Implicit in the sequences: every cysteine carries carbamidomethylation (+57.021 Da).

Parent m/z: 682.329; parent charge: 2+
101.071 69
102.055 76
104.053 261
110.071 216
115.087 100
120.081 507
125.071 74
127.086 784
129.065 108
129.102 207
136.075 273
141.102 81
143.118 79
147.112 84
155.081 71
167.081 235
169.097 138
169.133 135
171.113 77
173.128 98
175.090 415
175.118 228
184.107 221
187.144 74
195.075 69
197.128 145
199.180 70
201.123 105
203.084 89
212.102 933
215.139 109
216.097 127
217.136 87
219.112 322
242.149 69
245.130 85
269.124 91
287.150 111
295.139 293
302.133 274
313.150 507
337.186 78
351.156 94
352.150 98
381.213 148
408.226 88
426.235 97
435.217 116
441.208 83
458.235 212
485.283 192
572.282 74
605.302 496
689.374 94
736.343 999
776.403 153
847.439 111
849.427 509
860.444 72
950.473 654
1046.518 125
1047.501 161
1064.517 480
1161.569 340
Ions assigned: 302.133 (y3 +PAD), 458.235 (y4 +R), 605.302 (y5 +F), 736.343 (y6 +M), 849.427 (y7 +L), 950.473 (y8 +T), 1064.517 (y9 +N), 1161.569 (y10 +P), 203.084 (b2 +AM), 441.208 (y4-NH3), 572.282 (y10-H2O++), 175.090 (a2), 141.102 (internal-PA-CO), 169.097 (internal-PA), 184.107 (internal-PN-CO), 187.144 (internal-TL-CO), 197.128 (internal-TL-H2O), 212.102 (internal-PN), 215.139 (internal-TL), 216.097 (internal-NT), 217.136 (internal-LM-CO), 245.130 (internal-LM), 295.139 (internal-PNT-H2O), 313.150 (internal-PNT), 426.235 (internal-PNTL), 435.217 (internal-MFR), 104.053 (immonium M), 120.081 (immonium F)
Putative peptide: AMPNTLMFRPAD
Probability correct: 0.99
Calculated monoisotopic mass: 1362.6424 Da
Explained intensity: 62%
Bonds covered: 8 of 11
Order not fixed by the main ion series: A1-M2, P10-D12

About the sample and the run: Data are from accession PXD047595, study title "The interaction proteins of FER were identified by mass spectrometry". organism=Arabidopsis thaliana. Sample conditions: genotype: FER-GFP transgenic; treatment: FER-GFP pull-down. The proteins had been digested by trypsin. Acquired on Q Exactive Plus with HCD.